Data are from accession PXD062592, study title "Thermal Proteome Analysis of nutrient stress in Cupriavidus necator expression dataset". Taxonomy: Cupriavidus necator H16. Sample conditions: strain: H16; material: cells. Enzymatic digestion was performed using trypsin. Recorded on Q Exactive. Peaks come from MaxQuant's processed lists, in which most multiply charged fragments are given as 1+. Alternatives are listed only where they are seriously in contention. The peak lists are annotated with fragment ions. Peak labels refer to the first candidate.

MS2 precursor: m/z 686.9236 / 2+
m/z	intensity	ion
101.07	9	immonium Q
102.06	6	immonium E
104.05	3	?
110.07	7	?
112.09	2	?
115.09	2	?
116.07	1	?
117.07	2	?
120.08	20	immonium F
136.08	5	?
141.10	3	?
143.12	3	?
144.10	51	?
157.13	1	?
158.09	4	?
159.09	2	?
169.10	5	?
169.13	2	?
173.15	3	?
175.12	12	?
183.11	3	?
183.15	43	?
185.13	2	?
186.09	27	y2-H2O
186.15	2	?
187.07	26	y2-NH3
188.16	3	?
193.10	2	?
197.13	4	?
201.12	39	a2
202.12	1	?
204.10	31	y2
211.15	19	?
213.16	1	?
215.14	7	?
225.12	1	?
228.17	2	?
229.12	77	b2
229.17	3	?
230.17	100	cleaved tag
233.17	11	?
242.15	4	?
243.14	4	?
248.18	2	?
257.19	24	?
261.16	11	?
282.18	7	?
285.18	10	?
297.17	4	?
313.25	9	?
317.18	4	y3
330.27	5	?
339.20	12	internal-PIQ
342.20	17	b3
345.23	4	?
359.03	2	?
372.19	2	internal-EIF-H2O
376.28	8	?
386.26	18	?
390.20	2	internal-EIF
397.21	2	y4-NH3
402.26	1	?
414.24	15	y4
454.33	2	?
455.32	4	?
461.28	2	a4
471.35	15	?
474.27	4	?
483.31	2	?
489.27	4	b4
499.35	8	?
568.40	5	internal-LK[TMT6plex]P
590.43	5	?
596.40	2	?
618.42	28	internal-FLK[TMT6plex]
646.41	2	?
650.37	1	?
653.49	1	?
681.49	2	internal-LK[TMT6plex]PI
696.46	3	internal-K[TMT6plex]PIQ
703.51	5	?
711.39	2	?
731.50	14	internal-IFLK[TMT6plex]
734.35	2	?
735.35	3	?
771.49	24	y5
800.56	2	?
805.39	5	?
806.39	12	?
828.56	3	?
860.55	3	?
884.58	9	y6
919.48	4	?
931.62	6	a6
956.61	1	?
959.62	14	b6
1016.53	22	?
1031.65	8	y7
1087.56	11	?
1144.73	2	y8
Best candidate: VEIFLK[TMT6plex]PIQG 99%
Formula: C63[13C]4H110N13[15N]O16 | Calculated monoisotopic mass: 1371.8329 Da | Intensity explained: 53% | Cleavages seen: 7 of 9 | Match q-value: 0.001 | Taxon: Cupriavidus necator | Observed mass: 1371.833 Da | Residues the ladder does not order: V1-E2, Q9-G10